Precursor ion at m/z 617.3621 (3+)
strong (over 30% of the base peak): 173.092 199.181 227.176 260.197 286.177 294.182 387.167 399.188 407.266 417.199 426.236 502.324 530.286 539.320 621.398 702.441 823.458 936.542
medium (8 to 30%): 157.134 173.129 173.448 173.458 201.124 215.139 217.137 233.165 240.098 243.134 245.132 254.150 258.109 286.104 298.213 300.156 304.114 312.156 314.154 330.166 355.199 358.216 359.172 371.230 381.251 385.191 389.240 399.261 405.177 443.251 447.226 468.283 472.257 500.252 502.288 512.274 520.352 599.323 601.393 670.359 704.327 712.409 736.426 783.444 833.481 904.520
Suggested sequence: TALLMLSAILSDTLLFK - firm
Mods: none
Chemical formula: C86H148N18O24S
Theoretical neutral mass: 1849.0635 Da
Bond coverage: 10 of 16
From protein: inorganic diphosphatase (HMPREF0397_1038, D5RCV3)
Taxon: Fusobacterium nucleatum
Measured neutral mass: 1849.064 Da
Order not fixed by the main ion series: T1-A2, M5-I9, F16-K17
Peak assignments: y2 (294.18), y3 (407.27), y4 (520.35), y5 (621.40), y6 (736.43), y7 (823.46), y8 (936.54), b2 (173.09), b3 (286.18), b4 (399.26), b4-H2O (381.25), b7-H2O (712.41), b8-H2O (783.44), int SDT-H2O (286.10), int ALL (298.21), int SDT (304.11), int DTL-H2O (312.16), int DTL (330.17), int LLM (358.22), int LSDT (417.20), int DTLL (443.25)
Likely also present: EQFIADLEAMTVLELK (3+, m/z 617.33): b2 (258.11), y2 (260.20), y3 (389.24), b3 (405.18), y4 (502.32), y5 (601.39), y6 (702.44), b6 (704.33), y7 (833.48), y8 (904.52)

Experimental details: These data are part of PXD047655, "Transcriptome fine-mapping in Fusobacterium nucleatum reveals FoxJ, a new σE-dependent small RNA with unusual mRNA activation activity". The sample derives from Fusobacterium nucleatum subsp. nucleatum ATCC 23726. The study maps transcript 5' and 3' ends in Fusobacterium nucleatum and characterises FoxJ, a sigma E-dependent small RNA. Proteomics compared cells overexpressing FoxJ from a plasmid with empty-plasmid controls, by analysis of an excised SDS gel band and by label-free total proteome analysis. Sample details: strain: ATCC 23726; material: cells; genome: NZ_CP028109.1. Digestion was done with trypsin. The mass spectrometer used was Orbitrap Fusion, with HCD as the fragmentation method.